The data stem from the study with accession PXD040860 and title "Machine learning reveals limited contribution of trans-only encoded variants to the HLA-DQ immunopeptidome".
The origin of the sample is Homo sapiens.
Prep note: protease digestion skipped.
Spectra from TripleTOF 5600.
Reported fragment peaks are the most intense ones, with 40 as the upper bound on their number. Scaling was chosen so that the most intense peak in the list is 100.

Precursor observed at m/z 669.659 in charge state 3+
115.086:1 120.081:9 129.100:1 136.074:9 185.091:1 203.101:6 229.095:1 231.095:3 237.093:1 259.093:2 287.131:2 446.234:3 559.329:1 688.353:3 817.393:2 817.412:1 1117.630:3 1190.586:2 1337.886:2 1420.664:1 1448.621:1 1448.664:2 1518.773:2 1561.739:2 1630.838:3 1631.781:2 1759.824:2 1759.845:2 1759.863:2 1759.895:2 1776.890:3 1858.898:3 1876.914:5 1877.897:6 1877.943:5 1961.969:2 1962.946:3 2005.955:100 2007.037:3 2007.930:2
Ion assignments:
446.234 y4
559.329 y5
688.353 y6
817.412 y7
1518.773 y12
1776.890 y14
231.095 b2
1190.586 b9
1448.664 b11
1561.739 b12
287.131 y2-NH3
1630.838 y13-NH3
1759.863 y14-NH3
203.101 a2
1420.664 a11
120.081 Imm-F
Candidate: TEEELRRFEEELAARE
Certainty: strong, 90%
PTMs: none
Calculated mass: 2005.9705 Da
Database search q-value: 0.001
Neutral mass: 2005.955 Da
Order not fixed by the main ion series: T1-E2, L5-E9, A13-E16